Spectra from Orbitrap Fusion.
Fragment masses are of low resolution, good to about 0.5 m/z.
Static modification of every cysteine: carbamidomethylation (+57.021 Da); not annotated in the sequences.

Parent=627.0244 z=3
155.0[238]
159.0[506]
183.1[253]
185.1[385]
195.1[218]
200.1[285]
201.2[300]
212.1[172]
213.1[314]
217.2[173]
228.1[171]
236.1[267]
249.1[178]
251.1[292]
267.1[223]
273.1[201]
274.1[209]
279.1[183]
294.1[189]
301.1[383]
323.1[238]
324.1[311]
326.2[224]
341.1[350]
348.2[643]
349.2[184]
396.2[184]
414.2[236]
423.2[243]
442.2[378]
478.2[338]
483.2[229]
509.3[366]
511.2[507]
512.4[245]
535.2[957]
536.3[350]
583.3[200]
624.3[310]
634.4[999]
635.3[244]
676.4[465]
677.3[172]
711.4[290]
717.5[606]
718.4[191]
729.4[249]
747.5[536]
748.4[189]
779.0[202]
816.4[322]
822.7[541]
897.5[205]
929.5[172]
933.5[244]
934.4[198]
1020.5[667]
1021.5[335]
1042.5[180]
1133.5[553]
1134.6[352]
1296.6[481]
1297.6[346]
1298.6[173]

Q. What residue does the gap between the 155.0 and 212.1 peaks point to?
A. The match is glycine (G): gap 57.1, residue mass 57.0.

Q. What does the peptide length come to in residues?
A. It has 16 residues.

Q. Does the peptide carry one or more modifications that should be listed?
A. Yes, it has a heavy SILAC label on K2 and a heavy SILAC label on K16.

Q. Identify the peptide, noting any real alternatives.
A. VK(+8)PLHYISWLVGHEGK(+8)
Match confidence: 0.99

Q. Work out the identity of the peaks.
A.
m/z 634.4: y6
m/z 535.2: y5
m/z 1020.5: y9
m/z 717.5: y12^2
m/z 1133.5: y10
m/z 822.7: y14^2
m/z 747.5: y7
m/z 511.2: y9^2
m/z 159.0: immonium W
m/z 1296.6: y11
m/z 1134.6: y10 M+1
m/z 341.1: y3
m/z 536.3: y5 M+1
m/z 1297.6: y11 M+1
m/z 478.2: y4
m/z 1021.5: y9 M+1
m/z 324.1: y3-NH3
m/z 236.1: b2
m/z 729.4: b6-NH3 or y7-H2O
m/z 635.3: y6 M+1
m/z 933.5: y8
m/z 323.1: y3-H2O
m/z 155.0: y1
m/z 195.1: y2-NH3
m/z 583.3: b5
m/z 748.4: y7 M+1
m/z 212.1: y2
m/z 929.5: b8-NH3

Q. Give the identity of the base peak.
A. The signal at m/z 634.4 is annotated y6: the last 6 residues (VGHEGK), charge 1+.

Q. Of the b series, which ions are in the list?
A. b2 and b5.